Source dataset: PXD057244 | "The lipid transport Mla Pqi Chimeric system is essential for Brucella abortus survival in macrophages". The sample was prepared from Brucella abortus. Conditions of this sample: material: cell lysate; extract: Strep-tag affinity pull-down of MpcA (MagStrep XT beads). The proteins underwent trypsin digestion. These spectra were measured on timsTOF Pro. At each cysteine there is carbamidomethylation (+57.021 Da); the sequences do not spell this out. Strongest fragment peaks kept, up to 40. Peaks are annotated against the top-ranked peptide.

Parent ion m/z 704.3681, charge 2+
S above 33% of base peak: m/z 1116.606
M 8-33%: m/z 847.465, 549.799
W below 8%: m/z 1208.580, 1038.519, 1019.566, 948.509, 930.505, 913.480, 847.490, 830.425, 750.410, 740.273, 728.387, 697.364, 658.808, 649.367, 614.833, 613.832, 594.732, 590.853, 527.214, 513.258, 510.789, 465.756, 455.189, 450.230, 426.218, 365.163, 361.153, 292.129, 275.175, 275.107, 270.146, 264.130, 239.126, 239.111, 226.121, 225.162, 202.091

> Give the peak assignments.
275.175 y(3) +AGK, 649.367 y(6) +FLN, 750.410 y(7) +T, 847.465 y(8) +P, 948.509 y(9) +T, 1019.566 y(10) +A, 1116.606 y(11) +P, 292.129 b(2) +YQ, 830.425 y(8)-NH3, 930.505 y(9)-H2O, 465.756 y(9)-H2O++, 549.799 y(11)-H2O++, 613.832 y(12)-H2O++, 275.107 b(2)-NH3, 264.130 a(2), 270.146 internal-PAT

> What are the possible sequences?
1. YQPATPTFLNAGK - 99%